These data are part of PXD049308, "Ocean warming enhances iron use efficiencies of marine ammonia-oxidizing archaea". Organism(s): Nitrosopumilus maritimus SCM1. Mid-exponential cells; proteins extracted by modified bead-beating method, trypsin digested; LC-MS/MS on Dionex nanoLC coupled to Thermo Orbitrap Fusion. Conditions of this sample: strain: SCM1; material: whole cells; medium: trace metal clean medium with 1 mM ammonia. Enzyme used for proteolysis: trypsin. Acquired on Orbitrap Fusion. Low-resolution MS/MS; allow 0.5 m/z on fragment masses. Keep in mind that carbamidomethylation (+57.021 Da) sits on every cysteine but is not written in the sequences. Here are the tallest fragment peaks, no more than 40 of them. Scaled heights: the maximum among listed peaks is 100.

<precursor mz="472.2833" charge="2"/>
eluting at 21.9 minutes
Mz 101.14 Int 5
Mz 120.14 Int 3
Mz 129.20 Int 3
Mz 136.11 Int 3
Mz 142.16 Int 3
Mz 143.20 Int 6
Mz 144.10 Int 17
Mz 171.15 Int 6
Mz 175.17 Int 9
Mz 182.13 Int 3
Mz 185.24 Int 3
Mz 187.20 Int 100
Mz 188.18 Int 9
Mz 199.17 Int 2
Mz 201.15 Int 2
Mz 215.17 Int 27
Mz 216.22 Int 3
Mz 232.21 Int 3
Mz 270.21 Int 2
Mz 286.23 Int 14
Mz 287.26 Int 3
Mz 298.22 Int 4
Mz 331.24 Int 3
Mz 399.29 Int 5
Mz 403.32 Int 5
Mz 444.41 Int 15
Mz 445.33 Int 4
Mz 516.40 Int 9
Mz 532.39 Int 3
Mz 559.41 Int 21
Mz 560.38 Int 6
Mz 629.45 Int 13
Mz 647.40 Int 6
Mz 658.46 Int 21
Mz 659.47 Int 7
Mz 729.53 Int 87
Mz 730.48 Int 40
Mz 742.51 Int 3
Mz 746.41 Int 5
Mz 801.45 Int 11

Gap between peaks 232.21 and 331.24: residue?
The gap equals 99.03 and corresponds to valine (V), which has a residue mass of 99.07.

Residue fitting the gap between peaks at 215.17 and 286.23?
The gap is 71.06, which matches alanine (A), residue mass 71.04.

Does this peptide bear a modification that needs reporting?
None to report.

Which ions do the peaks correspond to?
| m/z | ion |
|---|---|
| 175.17 | y1 +R |
| 232.21 | y2 +G |
| 331.24 | y3 +V |
| 444.41 | y4 +L |
| 559.41 | y5 +D |
| 658.46 | y6 +V |
| 729.53 | y7 +A |
| 215.17 | b2 +TI |
| 286.23 | b3 +A |
| 187.20 | a2 |
| 445.33 | y4 isotope |
| 560.38 | y5 isotope |
| 659.47 | y6 isotope |
| 730.48 | y7 isotope |

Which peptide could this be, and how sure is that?
TIAVDLVGR
Chance of being right: 99%
Other possibilities: nothing close

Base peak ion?
m/z 187.20: a2, the first 2 residues (TI), charge 1+, minus CO.